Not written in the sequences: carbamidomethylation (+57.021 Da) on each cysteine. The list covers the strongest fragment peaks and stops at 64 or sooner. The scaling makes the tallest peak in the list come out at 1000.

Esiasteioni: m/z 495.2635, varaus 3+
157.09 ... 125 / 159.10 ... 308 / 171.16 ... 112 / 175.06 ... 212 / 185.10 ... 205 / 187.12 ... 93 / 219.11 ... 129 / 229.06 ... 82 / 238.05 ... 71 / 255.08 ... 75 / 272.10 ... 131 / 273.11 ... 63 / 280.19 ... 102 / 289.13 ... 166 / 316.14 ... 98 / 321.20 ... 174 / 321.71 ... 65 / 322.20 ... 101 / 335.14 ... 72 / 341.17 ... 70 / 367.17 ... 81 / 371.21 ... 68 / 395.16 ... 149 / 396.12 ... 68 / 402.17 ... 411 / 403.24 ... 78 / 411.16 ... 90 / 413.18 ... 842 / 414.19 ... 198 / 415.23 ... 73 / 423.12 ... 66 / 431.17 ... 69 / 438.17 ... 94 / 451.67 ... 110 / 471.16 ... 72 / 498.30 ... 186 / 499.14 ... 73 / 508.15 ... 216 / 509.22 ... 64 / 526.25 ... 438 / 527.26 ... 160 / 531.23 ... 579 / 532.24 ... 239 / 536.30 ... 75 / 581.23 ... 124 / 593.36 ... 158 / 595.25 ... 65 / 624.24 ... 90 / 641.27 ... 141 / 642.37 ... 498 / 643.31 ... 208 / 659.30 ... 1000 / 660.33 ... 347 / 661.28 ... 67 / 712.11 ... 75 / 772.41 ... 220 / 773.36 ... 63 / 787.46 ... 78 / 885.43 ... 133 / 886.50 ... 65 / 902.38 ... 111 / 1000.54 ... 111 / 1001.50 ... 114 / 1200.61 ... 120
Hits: {"DAPSLDLIQELNR": "confident, 99%"}
Intensity explained: 52% | Cleavages seen: 11 of 12 | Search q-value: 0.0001 | Source protein: UDP-glucose 6-dehydrogenase (Tery_2477, Q111Y8) | Taxon: Trichodesmium erythraeum | Measured neutral mass: 1482.769 Da
Fragment matches:
157.09 ... 125 = y_1-H2O+ / 159.10 ... 308 = a_2+ / 171.16 ... 112 = ? / 175.06 ... 212 = y_1+ / 185.10 ... 205 = ? / 187.12 ... 93 = b_2+ / 219.11 ... 129 = ? / 229.06 ... 82 = ? / 238.05 ... 71 = ? / 255.08 ... 75 = ? / 272.10 ... 131 = y_2-NH3+ / 273.11 ... 63 = ? / 280.19 ... 102 = ? / 289.13 ... 166 = y_2+ / 316.14 ... 98 = ? / 321.20 ... 174 = ? / 321.71 ... 65 = ? / 322.20 ... 101 = ? / 335.14 ... 72 = ? / 341.17 ... 70 = ? / 367.17 ... 81 = ? / 371.21 ... 68 = b_4+ / 395.16 ... 149 = ? / 396.12 ... 68 = ? / 402.17 ... 411 = y_3+ / 403.24 ... 78 = y_3+ isotope / 411.16 ... 90 = ? / 413.18 ... 842 = b_8++ / 414.19 ... 198 = ? / 415.23 ... 73 = ? / 423.12 ... 66 = ? / 431.17 ... 69 = ? / 438.17 ... 94 = ? / 451.67 ... 110 = ? / 471.16 ... 72 = ? / 498.30 ... 186 = ? / 499.14 ... 73 = ? / 508.15 ... 216 = ? / 509.22 ... 64 = ? / 526.25 ... 438 = ? / 527.26 ... 160 = ? / 531.23 ... 579 = y_4+ / 532.24 ... 239 = y_4+ isotope / 536.30 ... 75 = ? / 581.23 ... 124 = b_6-H2O+ / 593.36 ... 158 = ? / 595.25 ... 65 = ? / 624.24 ... 90 = ? / 641.27 ... 141 = y_5-H2O+ / 642.37 ... 498 = ? / 643.31 ... 208 = ? / 659.30 ... 1000 = y_5+ / 660.33 ... 347 = y_5+ isotope / 661.28 ... 67 = ? / 712.11 ... 75 = ? / 772.41 ... 220 = y_6+ / 773.36 ... 63 = y_6+ isotope / 787.46 ... 78 = ? / 885.43 ... 133 = y_7+ / 886.50 ... 65 = y_7+ isotope / 902.38 ... 111 = ? / 1000.54 ... 111 = y_8+ / 1001.50 ... 114 = ? / 1200.61 ... 120 = y_10+

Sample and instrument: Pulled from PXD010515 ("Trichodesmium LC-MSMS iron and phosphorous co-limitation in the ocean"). The biological material was derived from Trichodesmium erythraeum IMS101. Conditions of this sample: strain: IMS101. Proteolytic enzyme: trypsin. Spectrometer: Orbitrap Fusion. Fragment masses are of low resolution, good to about 0.5 m/z.